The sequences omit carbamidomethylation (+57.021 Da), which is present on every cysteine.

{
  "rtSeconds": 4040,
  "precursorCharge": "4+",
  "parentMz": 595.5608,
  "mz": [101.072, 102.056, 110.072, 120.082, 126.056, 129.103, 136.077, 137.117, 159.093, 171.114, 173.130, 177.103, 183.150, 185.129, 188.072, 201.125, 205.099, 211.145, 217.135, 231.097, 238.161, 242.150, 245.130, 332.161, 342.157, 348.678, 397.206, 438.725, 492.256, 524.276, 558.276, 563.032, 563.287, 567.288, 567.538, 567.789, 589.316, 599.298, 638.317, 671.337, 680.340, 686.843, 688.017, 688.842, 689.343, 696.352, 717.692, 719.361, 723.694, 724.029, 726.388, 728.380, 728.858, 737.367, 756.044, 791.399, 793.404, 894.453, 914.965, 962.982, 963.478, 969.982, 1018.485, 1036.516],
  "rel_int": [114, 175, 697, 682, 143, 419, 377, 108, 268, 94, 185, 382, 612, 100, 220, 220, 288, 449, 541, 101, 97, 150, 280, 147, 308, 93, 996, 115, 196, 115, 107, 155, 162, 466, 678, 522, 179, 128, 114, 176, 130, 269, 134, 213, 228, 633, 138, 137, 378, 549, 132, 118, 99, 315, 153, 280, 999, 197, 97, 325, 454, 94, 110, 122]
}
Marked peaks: 205.099 is y_1 +W | 342.157 is y_2 +H | 599.298 is y_5 +SGL | 696.352 is y_6 +P | 348.678 is y_6(2+) | 793.404 is y_7 +P | 397.206 is y_7(2+) | 894.453 is y_8 +T | 1036.516 is y_18(2+) | 723.694 is y_19(3+) +P | 756.044 is y_20(3+) +P | 211.145 is b_2 +IP | 962.982 is b_18(2+) | 438.725 is y_8-18(2+) | 567.288 is y_10-18(2+) | 567.789 is y_10-17(2+) | 689.343 is y_12-17(2+) | 183.150 is a_2 | 171.114 is internal-GL | 173.130 is internal-SL-28 | 201.125 is internal-SL | 217.135 is internal-PF-28 | 245.130 is internal-PF | 332.161 is internal-PFS | 492.256 is internal-PSGLH | 589.316 is internal-PPSGLH | 102.056 is imm E | 110.072 is imm H | 120.082 is imm F | 159.093 is imm W | 724.029 is y_19(3+)+i | 963.478 is b_18(2+)+i
Putative peptide: IPPFSLESNKDEKTPPSGLHW [99%]
Elemental formula: C109H163N27O33
Mass error: +9.8 ppm
Protein: Polymerase delta-interacting protein 2 (POLDIP2, Q9Y2S7)
Observed mass: 2378.214 Da
Order not shown by the fragments: F4-K13, S17-G18

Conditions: This one is from Homo sapiens. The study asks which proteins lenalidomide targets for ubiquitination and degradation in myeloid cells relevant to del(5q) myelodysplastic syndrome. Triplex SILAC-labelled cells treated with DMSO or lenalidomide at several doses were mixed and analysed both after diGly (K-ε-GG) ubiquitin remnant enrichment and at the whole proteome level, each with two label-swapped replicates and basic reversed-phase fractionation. Sample details: extract: whole proteome; method: triplex SILAC (light/medium/heavy), basic reversed-phase fractionation, Q Exactive; silac mix: light DMSO, medium lenalidomide 1 uM, heavy lenalidomide 10 uM; fraction: 17. Fragmentation | HCD.